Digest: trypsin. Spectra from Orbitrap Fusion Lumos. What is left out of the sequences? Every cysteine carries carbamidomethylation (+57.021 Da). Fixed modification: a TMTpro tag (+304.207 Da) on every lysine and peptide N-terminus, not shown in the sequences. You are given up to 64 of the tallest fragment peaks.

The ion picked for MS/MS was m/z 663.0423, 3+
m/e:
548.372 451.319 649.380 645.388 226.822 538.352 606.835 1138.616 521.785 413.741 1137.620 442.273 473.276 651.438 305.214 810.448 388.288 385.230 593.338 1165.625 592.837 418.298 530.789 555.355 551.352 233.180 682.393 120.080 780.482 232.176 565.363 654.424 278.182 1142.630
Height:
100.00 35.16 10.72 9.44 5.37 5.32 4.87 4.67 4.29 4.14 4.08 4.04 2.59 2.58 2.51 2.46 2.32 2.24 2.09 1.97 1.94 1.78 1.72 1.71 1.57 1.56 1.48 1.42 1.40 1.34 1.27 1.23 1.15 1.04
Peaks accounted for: 120.080 [imm F] | 278.182 [b2(2+)] | 305.214 [intact tag] | 385.230 [b4(2+)] | 413.741 [b5(2+)] | 442.273 [b1] | 451.319 [y1] | 521.785 [b7-H2O(2+)] | 530.789 [b7(2+)] | 538.352 [y2] | 555.355 [b2] | 651.438 [y3] | 654.424 [b3] | 780.482 [y4]
Candidate: HIVDGFSFELSK - 0.99
Mass error: -1.0 ppm; Cleavages seen: 10 of 11; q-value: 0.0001; Stretches of unproven order: F6-S7